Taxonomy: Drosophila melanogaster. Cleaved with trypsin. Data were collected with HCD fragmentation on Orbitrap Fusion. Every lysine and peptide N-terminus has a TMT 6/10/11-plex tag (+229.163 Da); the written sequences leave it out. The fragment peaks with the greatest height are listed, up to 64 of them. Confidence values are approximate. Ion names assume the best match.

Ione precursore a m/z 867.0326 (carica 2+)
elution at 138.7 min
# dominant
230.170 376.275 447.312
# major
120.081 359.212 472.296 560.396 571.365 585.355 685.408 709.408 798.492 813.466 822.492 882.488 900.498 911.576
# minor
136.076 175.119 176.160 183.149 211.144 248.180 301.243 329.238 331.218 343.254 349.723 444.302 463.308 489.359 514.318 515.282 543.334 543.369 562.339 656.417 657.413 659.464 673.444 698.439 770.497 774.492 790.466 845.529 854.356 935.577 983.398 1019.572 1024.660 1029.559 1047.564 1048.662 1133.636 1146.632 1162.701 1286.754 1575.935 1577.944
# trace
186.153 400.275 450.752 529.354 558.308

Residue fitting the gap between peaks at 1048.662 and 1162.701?
The residue mass of asparagine (N) is 114.043, which matches the gap of 114.039.

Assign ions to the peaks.
120.081 -> immonium F; 230.170 -> whole tag; 331.218 -> a1+; 359.212 -> b1+; 376.275 -> y1+; 444.302 -> a2+; 447.312 -> y2+; 472.296 -> b2+; 543.369 -> a3+; 562.339 -> y3+; 571.365 -> b3+; 657.413 -> a4+; 685.408 -> b4+; 709.408 -> y4+; 770.497 -> a5+; 798.492 -> b5+; 822.492 -> y5+; 911.576 -> b6+; 935.577 -> y6+; 1024.660 -> b7+; 1048.662 -> y7+; 1162.701 -> y8+; 1286.754 -> b9+

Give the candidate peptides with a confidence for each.
ELVNLLIFDAK
Match confidence: 99%
Also possible: n/a

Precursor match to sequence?
The error is -2.0 ppm relative to the theoretical m/z of 867.0343.